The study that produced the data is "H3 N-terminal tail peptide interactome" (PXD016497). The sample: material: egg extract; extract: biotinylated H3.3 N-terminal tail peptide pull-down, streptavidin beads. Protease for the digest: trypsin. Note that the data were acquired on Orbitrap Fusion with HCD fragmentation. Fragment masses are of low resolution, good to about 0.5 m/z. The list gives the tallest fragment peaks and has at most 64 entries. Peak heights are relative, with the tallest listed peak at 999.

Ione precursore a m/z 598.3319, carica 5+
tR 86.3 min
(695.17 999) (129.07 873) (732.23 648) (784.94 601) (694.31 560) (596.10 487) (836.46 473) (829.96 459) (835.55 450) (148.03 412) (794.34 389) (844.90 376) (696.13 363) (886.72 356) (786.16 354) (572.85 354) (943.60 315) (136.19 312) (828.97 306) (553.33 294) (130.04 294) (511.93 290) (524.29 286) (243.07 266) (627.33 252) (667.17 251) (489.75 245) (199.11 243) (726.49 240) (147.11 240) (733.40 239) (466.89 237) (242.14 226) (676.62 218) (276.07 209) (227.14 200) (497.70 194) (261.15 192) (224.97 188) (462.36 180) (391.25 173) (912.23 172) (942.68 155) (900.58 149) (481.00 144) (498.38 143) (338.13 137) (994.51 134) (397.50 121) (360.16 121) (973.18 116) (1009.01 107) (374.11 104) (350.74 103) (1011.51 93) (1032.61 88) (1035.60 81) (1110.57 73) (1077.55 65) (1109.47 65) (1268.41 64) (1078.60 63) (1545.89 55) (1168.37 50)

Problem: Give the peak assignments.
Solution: 129.07 y1-H2O | 136.19 imm(Y) | 147.11 y1 | 224.97 b2 | 242.14 y2-H2O | 243.07 y2-NH3 | 338.13 b3 | 397.50 b7^2+ | 462.36 y8^2+ | 466.89 b4 | 497.70 y9^2+ | 572.85 b16^3+ | 596.10 b5 | 667.17 a6 | 694.31 y19^3+ | 695.17 b6 | 696.13 b6 isotope | 732.23 y20^3+ | 784.94 y14^2+ | 794.34 b7 or b15^2+ | 835.55 y15^2+ | 886.72 b24^3+ | 994.51 y9 | 1077.55 b10 | 1109.47 y10

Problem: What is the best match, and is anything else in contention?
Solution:
#1 SHLEEVVLGLLKTPAQYDAHELRGAIK (0.99)

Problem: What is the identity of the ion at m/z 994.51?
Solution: The peak at m/z 994.51 is y9: the last 9 residues (AHELRGAIK), charge 1+.

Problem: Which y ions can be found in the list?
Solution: y1, y8, y9, y10, y14, y15, y19 and y20.

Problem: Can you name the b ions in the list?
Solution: b2, b3, b4, b5, b6, b7, b10, b16 and b24.